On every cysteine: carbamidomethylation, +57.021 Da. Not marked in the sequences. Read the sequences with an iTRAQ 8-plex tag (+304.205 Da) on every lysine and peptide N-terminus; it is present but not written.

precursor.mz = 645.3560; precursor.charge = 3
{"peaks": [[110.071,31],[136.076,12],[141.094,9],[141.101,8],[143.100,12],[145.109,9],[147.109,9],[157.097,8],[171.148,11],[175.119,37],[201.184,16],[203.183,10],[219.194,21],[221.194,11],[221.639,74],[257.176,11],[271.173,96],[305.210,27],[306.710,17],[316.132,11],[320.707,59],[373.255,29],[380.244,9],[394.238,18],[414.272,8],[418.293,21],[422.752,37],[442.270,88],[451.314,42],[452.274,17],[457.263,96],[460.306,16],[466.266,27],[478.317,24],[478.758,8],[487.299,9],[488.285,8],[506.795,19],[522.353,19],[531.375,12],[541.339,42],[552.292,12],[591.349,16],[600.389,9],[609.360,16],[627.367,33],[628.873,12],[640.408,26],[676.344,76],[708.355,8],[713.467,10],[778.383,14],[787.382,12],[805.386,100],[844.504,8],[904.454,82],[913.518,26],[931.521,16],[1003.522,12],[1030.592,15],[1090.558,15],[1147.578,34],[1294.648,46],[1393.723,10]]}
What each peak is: Imm-H 110.07, y1 175.12, b1(2+) 221.64, b2(2+) 271.17, cleaved tag 305.21, b3(2+) 320.71, y3 373.26, b4(2+) 394.24, a1 414.27, b5(2+) 422.75, b1 442.27, b6-H2O(2+) 457.26, b6(2+) 466.27, y4 488.29, b7-H2O(2+) 506.80, b2 541.34, b3 640.41, y6 676.34, y7-H2O 787.38, y7 805.39, b5 844.50, y8 904.45, b6-H2O 913.52, b6 931.52, y9 1003.52, b7 1030.59, y10 1090.56, y11 1147.58, y12 1294.65, y13 1393.72
Possible sequences: {"HVVFGSVVEGMDVVR": "99%"}
Modified residues: only the fixed ones
Theoretical neutral mass: 1933.0398 Da
Matched intensity: 71%
Backbone bonds with an ion: 12 of 14
Stretches of unproven order: G10-M11

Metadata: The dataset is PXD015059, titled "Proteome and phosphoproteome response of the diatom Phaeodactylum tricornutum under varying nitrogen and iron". Taxon: Phaeodactylum tricornutum. The sample: material: cells. Proteolysis was carried out with trypsin. The mass spectrometer was LTQ Orbitrap Velos.